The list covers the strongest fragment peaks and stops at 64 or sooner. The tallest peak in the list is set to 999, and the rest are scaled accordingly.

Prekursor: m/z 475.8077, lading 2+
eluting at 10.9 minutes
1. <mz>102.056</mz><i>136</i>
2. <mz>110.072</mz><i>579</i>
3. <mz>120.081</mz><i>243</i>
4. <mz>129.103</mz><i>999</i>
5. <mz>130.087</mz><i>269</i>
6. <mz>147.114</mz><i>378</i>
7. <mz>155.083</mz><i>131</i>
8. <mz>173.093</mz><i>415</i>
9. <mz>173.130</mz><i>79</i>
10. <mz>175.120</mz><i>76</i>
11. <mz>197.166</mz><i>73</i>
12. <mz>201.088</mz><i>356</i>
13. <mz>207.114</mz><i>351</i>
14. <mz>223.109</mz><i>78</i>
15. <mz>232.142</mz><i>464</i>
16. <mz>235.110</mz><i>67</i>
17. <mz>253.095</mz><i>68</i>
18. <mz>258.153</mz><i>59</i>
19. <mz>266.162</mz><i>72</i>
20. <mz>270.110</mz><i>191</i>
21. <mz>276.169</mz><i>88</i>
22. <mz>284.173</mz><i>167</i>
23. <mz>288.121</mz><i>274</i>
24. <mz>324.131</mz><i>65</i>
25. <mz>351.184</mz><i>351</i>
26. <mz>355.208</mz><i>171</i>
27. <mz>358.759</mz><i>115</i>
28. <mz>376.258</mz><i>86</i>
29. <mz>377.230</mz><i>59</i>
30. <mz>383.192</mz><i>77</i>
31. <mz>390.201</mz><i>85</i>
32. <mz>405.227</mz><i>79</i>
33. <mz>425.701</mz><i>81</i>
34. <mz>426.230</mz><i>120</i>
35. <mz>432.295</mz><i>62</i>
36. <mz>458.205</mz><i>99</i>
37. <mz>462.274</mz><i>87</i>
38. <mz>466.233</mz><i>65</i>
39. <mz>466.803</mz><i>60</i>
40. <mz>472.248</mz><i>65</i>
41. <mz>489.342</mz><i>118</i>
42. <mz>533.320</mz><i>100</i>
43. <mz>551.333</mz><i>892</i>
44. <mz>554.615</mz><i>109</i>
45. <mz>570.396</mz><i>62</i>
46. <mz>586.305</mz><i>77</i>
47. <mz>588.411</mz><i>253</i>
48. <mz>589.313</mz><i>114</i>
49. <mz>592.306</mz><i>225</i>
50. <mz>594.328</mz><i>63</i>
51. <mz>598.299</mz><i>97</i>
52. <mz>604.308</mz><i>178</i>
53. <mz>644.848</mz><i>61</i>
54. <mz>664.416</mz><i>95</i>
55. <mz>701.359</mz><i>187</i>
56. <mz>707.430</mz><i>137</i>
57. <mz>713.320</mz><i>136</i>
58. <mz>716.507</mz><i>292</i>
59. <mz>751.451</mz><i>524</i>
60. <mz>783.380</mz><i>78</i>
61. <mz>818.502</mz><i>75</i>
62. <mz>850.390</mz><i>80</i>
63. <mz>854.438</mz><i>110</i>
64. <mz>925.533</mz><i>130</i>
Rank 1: SFKVITKK (prob. 50%) or SFKVLTKK (prob. 50%)
The I/L forms fit the peaks equally well.
Precursor neutral mass: 949.601 Da
Annotation, taking the likeliest candidate:
1. <mz>102.056</mz><i>136</i> = none
2. <mz>110.072</mz><i>579</i> = none
3. <mz>120.081</mz><i>243</i> = imm. F
4. <mz>129.103</mz><i>999</i> = y1-H2O
5. <mz>130.087</mz><i>269</i> = y1-NH3
6. <mz>147.114</mz><i>378</i> = y1
7. <mz>155.083</mz><i>131</i> = none
8. <mz>173.093</mz><i>415</i> = none
9. <mz>173.130</mz><i>79</i> = none
10. <mz>175.120</mz><i>76</i> = none
11. <mz>197.166</mz><i>73</i> = none
12. <mz>201.088</mz><i>356</i> = none
13. <mz>207.114</mz><i>351</i> = a2
14. <mz>223.109</mz><i>78</i> = none
15. <mz>232.142</mz><i>464</i> = none
16. <mz>235.110</mz><i>67</i> = b2
17. <mz>253.095</mz><i>68</i> = none
18. <mz>258.153</mz><i>59</i> = none
19. <mz>266.162</mz><i>72</i> = none
20. <mz>270.110</mz><i>191</i> = none
21. <mz>276.169</mz><i>88</i> = none
22. <mz>284.173</mz><i>167</i> = none
23. <mz>288.121</mz><i>274</i> = none
24. <mz>324.131</mz><i>65</i> = none
25. <mz>351.184</mz><i>351</i> = none
26. <mz>355.208</mz><i>171</i> = none
27. <mz>358.759</mz><i>115</i> = y6^2
28. <mz>376.258</mz><i>86</i> = y3
29. <mz>377.230</mz><i>59</i> = none
30. <mz>383.192</mz><i>77</i> = none
31. <mz>390.201</mz><i>85</i> = none
32. <mz>405.227</mz><i>79</i> = none
33. <mz>425.701</mz><i>81</i> = none
34. <mz>426.230</mz><i>120</i> = none
35. <mz>432.295</mz><i>62</i> = y7^2
36. <mz>458.205</mz><i>99</i> = none
37. <mz>462.274</mz><i>87</i> = b4
38. <mz>466.233</mz><i>65</i> = none
39. <mz>466.803</mz><i>60</i> = prec-H2O^2
40. <mz>472.248</mz><i>65</i> = none
41. <mz>489.342</mz><i>118</i> = y4
42. <mz>533.320</mz><i>100</i> = none
43. <mz>551.333</mz><i>892</i> = none
44. <mz>554.615</mz><i>109</i> = none
45. <mz>570.396</mz><i>62</i> = y5-H2O
46. <mz>586.305</mz><i>77</i> = none
47. <mz>588.411</mz><i>253</i> = y5
48. <mz>589.313</mz><i>114</i> = none
49. <mz>592.306</mz><i>225</i> = none
50. <mz>594.328</mz><i>63</i> = none
51. <mz>598.299</mz><i>97</i> = none
52. <mz>604.308</mz><i>178</i> = none
53. <mz>644.848</mz><i>61</i> = none
54. <mz>664.416</mz><i>95</i> = none
55. <mz>701.359</mz><i>187</i> = none
56. <mz>707.430</mz><i>137</i> = none
57. <mz>713.320</mz><i>136</i> = none
58. <mz>716.507</mz><i>292</i> = y6
59. <mz>751.451</mz><i>524</i> = none
60. <mz>783.380</mz><i>78</i> = none
61. <mz>818.502</mz><i>75</i> = none
62. <mz>850.390</mz><i>80</i> = none
63. <mz>854.438</mz><i>110</i> = none
64. <mz>925.533</mz><i>130</i> = none

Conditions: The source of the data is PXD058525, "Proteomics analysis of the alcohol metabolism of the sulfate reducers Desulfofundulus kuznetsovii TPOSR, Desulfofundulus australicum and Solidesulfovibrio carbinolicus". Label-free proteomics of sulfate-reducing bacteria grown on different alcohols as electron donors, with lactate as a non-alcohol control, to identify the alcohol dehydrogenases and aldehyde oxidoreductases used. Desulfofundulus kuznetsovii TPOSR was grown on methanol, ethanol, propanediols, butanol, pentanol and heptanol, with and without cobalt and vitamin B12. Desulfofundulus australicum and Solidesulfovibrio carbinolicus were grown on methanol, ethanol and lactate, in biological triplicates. The sample: material: cells; genotype: wild type; treatment: electron donor: methanol; dose: 20 mM; medium: sulfate basal medium with cobalt and vitamin B12; time: mid-exponential phase. Digestion enzyme: trypsin. Fragment spectra were generated by HCD and measured on Orbitrap Exploris 480.